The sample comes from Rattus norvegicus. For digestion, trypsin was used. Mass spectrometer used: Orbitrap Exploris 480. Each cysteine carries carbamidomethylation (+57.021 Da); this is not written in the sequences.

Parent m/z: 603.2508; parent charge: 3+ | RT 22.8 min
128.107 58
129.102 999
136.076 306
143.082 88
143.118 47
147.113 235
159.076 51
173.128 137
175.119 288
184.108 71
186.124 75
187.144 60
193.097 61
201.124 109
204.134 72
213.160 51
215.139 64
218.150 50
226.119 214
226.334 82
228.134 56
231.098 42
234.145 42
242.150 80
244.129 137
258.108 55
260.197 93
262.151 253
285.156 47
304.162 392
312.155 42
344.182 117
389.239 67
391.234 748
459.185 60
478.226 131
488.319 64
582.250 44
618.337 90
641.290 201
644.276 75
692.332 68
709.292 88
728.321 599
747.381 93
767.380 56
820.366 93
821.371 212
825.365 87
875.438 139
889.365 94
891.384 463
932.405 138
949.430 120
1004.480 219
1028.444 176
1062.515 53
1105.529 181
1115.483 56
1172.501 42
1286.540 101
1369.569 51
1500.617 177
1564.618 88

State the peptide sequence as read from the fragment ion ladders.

In neutral form, the 3+ precursor at m/z 603.2508 has a mass of 1806.731 Da.

y-ion series, C-terminus onward, starting at 19.018 (water plus a proton):
y1 175.119: +156.101 = R
y2 262.151: +87.032 = S
y4 478.226: +216.075 = a gap (could be D + T, or E + S, in either order)
y5 641.290: +163.064 = Y
y6 728.321: +87.031 = S
y7 891.384: +163.063 = Y
y8 1028.444: +137.060 = H
y9 1115.483: +87.039 = S
y10 1172.501: +57.018 = G
y11 1286.540: +114.039 = N
y13 1564.618: +278.078 = a gap (could be D + Y, or M + M(+15.99), in either order)
The gap from the last y ion to the whole peptide (MH+) is 243.12, which corresponds to a gap (could be D + K, or G + W, or R + S, in either order)

These singly charged ions give only part of the sequence: {243.12}{278.078}NGSHYSY{216.075}SR.

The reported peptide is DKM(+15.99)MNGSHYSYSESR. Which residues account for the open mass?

243.12: DK, 243.122 by calculation
278.078: M(+15.99)M, 278.076 by calculation
216.075: SE, 216.075 by calculation
The peptide's calculated mass is 1806.730 Da.

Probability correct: 85%
Other candidates: DKMM(+15.99)NGSHYSYSESR, probability 15%
Fragment annotation for the leading candidate:
  136.076 imm. Y
  175.119 y1
  226.119 b2-H2O
  244.129 b2
  262.151 y2
  459.185 b8²⁺
  478.226 y4
  641.290 y5
  728.321 y6
  891.384 y7
  1028.444 y8
  1115.483 y9
  1172.501 y10
  1286.540 y11
  1500.617 y13-CH4SO
  1564.618 y13